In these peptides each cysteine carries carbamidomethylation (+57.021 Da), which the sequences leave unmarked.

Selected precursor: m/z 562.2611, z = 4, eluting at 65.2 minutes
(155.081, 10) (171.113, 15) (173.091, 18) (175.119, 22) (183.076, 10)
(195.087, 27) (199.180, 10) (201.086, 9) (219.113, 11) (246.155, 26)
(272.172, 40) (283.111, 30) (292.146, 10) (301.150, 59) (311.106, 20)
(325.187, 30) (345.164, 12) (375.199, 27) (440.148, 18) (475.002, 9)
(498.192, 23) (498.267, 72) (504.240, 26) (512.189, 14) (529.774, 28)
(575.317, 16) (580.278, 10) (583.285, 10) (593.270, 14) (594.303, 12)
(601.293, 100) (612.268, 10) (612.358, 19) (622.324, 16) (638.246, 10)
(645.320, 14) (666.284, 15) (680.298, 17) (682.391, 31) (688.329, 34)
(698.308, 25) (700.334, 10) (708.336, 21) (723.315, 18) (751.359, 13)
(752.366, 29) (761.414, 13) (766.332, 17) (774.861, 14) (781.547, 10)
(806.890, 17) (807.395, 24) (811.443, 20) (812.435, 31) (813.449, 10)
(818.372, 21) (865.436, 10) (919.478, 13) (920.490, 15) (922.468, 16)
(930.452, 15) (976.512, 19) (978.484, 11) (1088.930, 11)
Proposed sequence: GHSESISMETEKEISPEEAR (0.99)
Mods: none
Elemental formula: C91H148N26O38S
Theoretical neutral mass: 2245.0169 Da
Precursor error: -0.7 ppm
Explained intensity: 44%
Backbone bonds with an ion: 14 of 19
From protein: Aspartate-semialdehyde dehydrogenase (asd, O67716)
Protein positions: 244-263
Species: Aquifex aeolicus
Measured neutral mass: 2245.015 Da
Specificity: one end was not made by the enzyme
Residues whose order the peaks leave open: G1-H2, S3-S5, M8-T10
Fragment assignments: y5 at 601.293 | y5++ at 301.150 | y6 at 688.329 | y9++ at 529.774 | b2 at 195.087 | y3 at 375.199 | y4 at 504.240 | y2 at 246.155 | b7 at 698.308 | b5 at 498.192 | y1 at 175.119 | y14++ at 818.372 | internal-EA-CO at 173.091 | b13++ at 723.315 | b7-H2O at 680.298 | y8 at 930.452 | b6-H2O at 593.270 | y13++ at 774.861 | y10++ at 594.303 | y12-H2O++ at 700.334 | y5-H2O at 583.285 | internal-EA-H2O at 183.076 | y5-H2O++ at 292.146 | internal-EA at 201.086

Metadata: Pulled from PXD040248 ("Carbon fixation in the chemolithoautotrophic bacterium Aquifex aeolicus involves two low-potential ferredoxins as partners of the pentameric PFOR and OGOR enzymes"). The sample was prepared from Aquifex aeolicus. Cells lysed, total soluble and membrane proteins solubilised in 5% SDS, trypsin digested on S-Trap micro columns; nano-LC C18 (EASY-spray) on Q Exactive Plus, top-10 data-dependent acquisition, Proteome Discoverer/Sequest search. Sample details: strain: VF5; material: cells; medium: SME mineral medium with H2/CO2 and thiosulfate; time: late exponential phase; extract: soluble fraction. Proteolysis: trypsin. Note that fragmentation was by HCD.